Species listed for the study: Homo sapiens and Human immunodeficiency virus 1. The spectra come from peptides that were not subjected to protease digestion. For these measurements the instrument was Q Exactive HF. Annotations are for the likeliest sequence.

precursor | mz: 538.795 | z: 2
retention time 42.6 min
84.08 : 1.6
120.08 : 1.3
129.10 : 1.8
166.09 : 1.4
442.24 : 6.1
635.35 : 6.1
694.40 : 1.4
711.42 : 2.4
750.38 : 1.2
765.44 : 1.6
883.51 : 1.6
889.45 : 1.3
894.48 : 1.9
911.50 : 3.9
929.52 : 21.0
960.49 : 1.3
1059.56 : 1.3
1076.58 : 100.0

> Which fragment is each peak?
mz,ion
166.09,y1
635.35,y5
750.38,y6
442.24,b4
711.42,b6
911.50,b8
889.45,y7-NH3
960.49,y8-NH3
694.40,b6-NH3
765.44,b7-NH3
894.48,b8-NH3
883.51,a8
1076.58,precursor
120.08,imm(F)

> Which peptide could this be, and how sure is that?
VARDLRAEF
Reliability: 99%
Other contenders: none in contention

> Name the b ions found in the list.
b4, b6 and b8.

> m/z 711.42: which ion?
The signal at m/z 711.42 corresponds to b6, namely the first 6 residues (VARDLR), charge 1+.

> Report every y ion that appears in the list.
y1, y5 and y6.